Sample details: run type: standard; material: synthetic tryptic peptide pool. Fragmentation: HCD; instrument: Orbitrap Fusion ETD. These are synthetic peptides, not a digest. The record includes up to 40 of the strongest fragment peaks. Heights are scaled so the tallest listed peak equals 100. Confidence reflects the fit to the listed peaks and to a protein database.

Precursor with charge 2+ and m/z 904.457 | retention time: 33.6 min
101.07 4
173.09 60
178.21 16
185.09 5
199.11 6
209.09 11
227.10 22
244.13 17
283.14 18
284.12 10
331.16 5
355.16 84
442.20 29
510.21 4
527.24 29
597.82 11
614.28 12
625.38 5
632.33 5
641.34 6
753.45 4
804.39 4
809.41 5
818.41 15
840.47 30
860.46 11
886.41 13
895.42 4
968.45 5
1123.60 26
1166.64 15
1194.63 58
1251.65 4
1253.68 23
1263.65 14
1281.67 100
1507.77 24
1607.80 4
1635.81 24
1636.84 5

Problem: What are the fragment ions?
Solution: 1281.67 is b12 | 355.16 is int PEQ | 173.09 is y2 | 1194.63 is b11 | 840.47 is b8 | 527.24 is y5 | 442.20 is int SPEQ | 1123.60 is b10 | 1507.77 is b14 | 1635.81 is b15 | 1253.68 is a12 | 227.10 is int PE | 283.14 is y3-H2O | 1166.64 is a11 | 818.41 is b15^2 | 1263.65 is b12-H2O | 614.28 is y6 | 209.09 is int PE-H2O | 597.82 is b11^2 | 284.12 is y3-NH3 | 641.34 is b12^2 | 199.11 is int PE-CO | 185.09 is int SP | 632.33 is b12-H2O^2 | 809.41 is b15-H2O^2 | 625.38 is b6 | 968.45 is y9 | 101.07 is immonium Q | 753.45 is b7 | 510.21 is y5-NH3

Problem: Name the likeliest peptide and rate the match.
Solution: GLGLQRQSPWASPEQPG (near certain, 99%)

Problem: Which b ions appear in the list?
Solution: b6, b7, b8, b10, b11, b12, b14 and b15.